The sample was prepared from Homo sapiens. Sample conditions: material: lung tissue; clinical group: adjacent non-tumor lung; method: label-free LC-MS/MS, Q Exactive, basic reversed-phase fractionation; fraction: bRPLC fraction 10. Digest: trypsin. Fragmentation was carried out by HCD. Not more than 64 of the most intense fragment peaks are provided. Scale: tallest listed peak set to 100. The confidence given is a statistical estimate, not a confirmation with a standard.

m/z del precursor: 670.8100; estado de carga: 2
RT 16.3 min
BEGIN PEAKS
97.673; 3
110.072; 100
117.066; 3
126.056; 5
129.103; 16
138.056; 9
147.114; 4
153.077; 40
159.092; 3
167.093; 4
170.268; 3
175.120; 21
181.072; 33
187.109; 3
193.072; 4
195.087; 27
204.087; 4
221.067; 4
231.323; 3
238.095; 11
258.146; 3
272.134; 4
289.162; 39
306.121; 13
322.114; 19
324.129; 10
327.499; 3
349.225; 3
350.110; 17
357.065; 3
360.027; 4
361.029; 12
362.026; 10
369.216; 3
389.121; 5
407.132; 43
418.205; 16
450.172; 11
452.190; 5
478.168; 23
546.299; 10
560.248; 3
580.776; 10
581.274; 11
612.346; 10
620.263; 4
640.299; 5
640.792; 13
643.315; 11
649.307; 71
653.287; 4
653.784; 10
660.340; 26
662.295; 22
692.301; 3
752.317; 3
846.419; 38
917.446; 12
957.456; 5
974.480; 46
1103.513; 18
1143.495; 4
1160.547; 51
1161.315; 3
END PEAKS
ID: [Carbamyl]-HGEGAWNKENR
Probability: 0.99
Also possible: none
Elemental formula: C55H81N21O19
Theoretical neutral mass: 1339.6018 Da
Precursor error: +2.7 ppm
Intensity explained: 56%
Backbone bonds with an ion: 10 of 10
Protein's organism: Homo sapiens
Precursor neutral mass: 1339.605 Da
Stretches of unproven order: none
Peak labels: 110.072 immonium H | 153.077 a1 | 159.092 immonium W | 175.120 y1 | 181.072 b1 | 238.095 b2 | 258.146 internal KE | 272.134 y2-NH3 | 289.162 y2 | 418.205 y3 | 546.299 y4 | 580.776 y10++ | 581.274 y10++ 13C | 643.315 y5-NH3 | 660.340 y5 | 662.295 p-NH3++ | 846.419 y6 | 917.446 y7 | 957.456 y8-NH3 | 974.480 y8 | 1103.513 y9 | 1160.547 y10